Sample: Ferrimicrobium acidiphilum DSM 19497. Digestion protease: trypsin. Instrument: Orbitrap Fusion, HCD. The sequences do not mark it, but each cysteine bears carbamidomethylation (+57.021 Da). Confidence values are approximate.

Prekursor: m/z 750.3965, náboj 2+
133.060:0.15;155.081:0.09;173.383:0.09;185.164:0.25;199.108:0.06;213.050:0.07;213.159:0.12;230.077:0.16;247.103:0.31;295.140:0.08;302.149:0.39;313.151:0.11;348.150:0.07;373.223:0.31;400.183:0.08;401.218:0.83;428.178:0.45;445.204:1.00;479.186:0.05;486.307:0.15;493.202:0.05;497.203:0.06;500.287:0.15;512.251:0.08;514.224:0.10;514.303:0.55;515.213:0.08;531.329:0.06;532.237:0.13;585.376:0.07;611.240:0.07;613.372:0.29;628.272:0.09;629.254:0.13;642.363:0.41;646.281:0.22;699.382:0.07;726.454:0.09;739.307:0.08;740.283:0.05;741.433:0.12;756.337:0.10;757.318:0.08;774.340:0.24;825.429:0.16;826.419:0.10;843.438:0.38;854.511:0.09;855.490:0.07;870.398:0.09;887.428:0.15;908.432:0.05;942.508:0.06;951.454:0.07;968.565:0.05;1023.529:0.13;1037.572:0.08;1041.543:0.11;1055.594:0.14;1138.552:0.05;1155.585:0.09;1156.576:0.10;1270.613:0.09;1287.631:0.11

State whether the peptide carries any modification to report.
No reportable modification.

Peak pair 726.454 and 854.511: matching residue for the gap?
Gap: 128.057 | Match: glutamine (Q) | Residue mass: 128.059

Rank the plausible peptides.
VIPGFVIQGGSPTNN
Probability: 99%
Also possible: none found

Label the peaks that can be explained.
445.20: y4, 401.22: internal PGFV, 514.30: b5, 428.18: y4-NH3, 642.36: internal PGFVIQ, 302.15: internal PGF, 247.10: y2, 613.37: b6, 185.16: a2, 774.34: y8, 646.28: y7, 230.08: y2-NH3, 133.06: y1, 887.43: y9, 486.31: a5, 1055.59: b11, 532.24: y5, 629.25: y7-NH3, 213.16: b2, 313.15: internal PTN, 1287.63: y13, 514.22: y5-H2O, 756.34: y8-H2O, 155.08: internal PG, 870.40: y9-NH3, 628.27: y7-H2O, 726.45: b7, 854.51: b8, 1270.61: y13-NH3, 295.14: internal PTN-H2O, 400.18: internal SPTN, 757.32: y8-NH3, 515.21: y5-NH3, 1037.57: b11-H2O, 348.15: y3, 585.38: a6, 199.11: internal PT, 968.57: b10

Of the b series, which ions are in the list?
b2, b5, b6, b7, b8, b10 and b11.

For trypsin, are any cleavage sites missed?
No site was missed.

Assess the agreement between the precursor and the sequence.
Calculation gives m/z 750.3963, hence an error of +0.3 ppm.